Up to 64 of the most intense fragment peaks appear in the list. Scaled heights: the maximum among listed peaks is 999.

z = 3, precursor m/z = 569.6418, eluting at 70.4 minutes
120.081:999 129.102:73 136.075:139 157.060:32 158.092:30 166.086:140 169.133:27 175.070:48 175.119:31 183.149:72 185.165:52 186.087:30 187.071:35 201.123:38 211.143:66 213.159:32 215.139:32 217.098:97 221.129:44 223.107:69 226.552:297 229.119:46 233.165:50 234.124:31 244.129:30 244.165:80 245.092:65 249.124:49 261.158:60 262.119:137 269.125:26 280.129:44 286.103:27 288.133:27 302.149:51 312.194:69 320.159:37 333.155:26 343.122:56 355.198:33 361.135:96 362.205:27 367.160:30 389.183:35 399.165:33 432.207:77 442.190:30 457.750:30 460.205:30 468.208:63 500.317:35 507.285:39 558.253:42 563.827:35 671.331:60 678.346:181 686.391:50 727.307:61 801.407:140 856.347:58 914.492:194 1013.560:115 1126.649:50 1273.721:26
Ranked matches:
1. FNATFLVIDADKQPK (prob. 99%)
Modified residues: none
Precursor mass error: -0.2 ppm
Explained intensity: 56%
Cleavages seen: 9 of 14
Source protein: DNA gyrase subunit A (gyrA, A0ABX5QQI1)
Organism: Fervidobacterium changbaicum
Observed mass: 1705.904 Da
Labelled peaks: y2 +PK (244.165), y4 +KQ (500.317), y7 +DAD (801.407), y8 +I (914.492), y8^2 (457.750), y9 +V (1013.560), y9^2 (507.285), y10 +L (1126.649), y10^2 (563.827), y11 +F (1273.721), b2 +FN (262.119), b3 +A (333.155), y1-H2O (129.102), y3-NH3 (355.198), b2-NH3 (245.092), a2 (234.124), internal NA-CO (158.092), internal LV-CO (185.165), internal NA (186.087), internal DA (187.071), internal ID-CO (201.123), internal LV (213.159), internal TF-CO (221.129), internal ID (229.119), internal FL-CO (233.165), internal DK (244.129), internal TF (249.124), internal FL (261.158), internal ATF-H2O (302.149), internal ATF (320.159), internal TFL (362.205), immonium F (120.081)

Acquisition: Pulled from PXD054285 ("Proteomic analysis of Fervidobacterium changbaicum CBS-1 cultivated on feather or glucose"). Species sampled: Fervidobacterium changbaicum. Comparative shotgun proteomics of the thermophilic bacterium Fervidobacterium changbaicum CBS-1 grown anaerobically on chicken feather or glucose as sole carbon source. Cellular proteome and exoproteome were analysed to find enzymes involved in feather keratin degradation. The sample: strain: CBS-1; genome: CP026721. Protein cleavage by trypsin. Tandem mass spectra were obtained on Orbitrap Exploris 480.